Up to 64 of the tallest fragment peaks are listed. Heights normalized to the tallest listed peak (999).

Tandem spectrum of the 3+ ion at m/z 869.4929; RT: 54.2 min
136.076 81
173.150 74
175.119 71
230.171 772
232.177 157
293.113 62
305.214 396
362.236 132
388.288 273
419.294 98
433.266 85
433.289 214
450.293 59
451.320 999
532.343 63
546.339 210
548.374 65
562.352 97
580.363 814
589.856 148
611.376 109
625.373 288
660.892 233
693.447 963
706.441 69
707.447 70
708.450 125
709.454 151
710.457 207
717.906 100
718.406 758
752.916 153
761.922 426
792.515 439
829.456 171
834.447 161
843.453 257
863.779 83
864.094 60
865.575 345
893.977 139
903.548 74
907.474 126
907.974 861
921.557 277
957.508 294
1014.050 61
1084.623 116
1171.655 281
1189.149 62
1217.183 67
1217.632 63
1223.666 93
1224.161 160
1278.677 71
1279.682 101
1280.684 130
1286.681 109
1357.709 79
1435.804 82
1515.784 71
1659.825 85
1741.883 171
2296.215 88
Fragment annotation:
mz,ion
451.320,y1
580.363,y2
693.447,y3
792.515,y4
921.557,y5
1084.623,y6
1171.655,y7
1286.681,y8
1357.709,y9
1515.784,y11
1741.883,y13
362.236,b1
865.575,b3
433.289,b3²⁺
546.339,b5²⁺
589.856,b6²⁺
625.373,b7²⁺
660.892,b8²⁺
1435.804,b9
718.406,b9²⁺
761.922,b10²⁺
843.453,b11²⁺
907.974,b12²⁺
957.508,b13²⁺
1014.050,b14²⁺
562.352,y2-H2O
903.548,y5-H2O
752.916,b10-H2O²⁺
834.447,b11-H2O²⁺
293.113,int YE
136.076,Y immonium
305.214,intact tag
Best hit: [TMTpro]-GAK[TMTpro]PESAADSYEVLEK[TMTpro] (99%)
Mods: a TMTpro tag on the N-terminus, a TMTpro tag on K3 and a TMTpro tag on K16 | Explained intensity: 70% | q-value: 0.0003 | Measured neutral mass: 2605.457 Da

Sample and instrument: This one is from Arabidopsis thaliana. The sample: material: seedlings; medium: MS solid medium. The sample was digested using trypsin. How were the spectra acquired? On Q Exactive HF, using HCD.